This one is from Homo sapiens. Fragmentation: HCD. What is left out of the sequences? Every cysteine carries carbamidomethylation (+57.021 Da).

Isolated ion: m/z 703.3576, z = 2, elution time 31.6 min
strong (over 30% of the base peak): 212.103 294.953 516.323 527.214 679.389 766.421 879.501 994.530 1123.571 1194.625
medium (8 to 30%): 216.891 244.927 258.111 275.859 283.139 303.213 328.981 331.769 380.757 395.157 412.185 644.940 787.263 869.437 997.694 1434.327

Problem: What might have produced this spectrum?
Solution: PNAEDLSYVNRK (prob. 99%)

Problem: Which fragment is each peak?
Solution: b2 (212.10), b3 (283.14), y2 (303.21), b4-NH3 (395.16), b4 (412.19), y4 (516.32), b5 (527.21), y5 (679.39), y6 (766.42), y7 (879.50), y8 (994.53), y9 (1123.57), y10 (1194.63)

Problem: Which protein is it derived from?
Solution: Putative nuclease HARBI1 (HARBI1, Q96MB7), residues 158 to 169.

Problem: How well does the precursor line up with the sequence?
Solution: Error +0.6 ppm vs. calculated m/z 703.3571.

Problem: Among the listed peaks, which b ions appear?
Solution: b2, b3, b4 and b5.